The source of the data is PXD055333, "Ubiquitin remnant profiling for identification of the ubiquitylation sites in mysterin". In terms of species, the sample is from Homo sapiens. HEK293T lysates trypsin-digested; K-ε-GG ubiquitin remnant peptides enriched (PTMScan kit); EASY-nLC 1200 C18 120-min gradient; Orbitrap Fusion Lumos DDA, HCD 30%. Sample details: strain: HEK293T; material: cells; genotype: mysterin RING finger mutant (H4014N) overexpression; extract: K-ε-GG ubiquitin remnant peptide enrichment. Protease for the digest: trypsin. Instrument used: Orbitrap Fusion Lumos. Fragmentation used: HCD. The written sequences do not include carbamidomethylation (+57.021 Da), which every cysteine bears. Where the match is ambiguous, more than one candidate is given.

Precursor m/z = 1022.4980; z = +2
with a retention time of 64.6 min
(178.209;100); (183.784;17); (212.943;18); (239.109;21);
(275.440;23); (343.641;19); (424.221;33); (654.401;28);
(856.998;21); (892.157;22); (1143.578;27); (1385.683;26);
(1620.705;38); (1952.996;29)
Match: ELEASEELDTICPK(+114.04)APK
Conf.: 45%
Lower-ranked matches: ELEASEELDTICPKAPK(+114.04) (10%)
Localization is not certain.
Measured neutral mass: 2042.981 Da
Ions assigned, taking the likeliest candidate: y5 (654.401) | y9 (1143.578) | y11 (1385.683)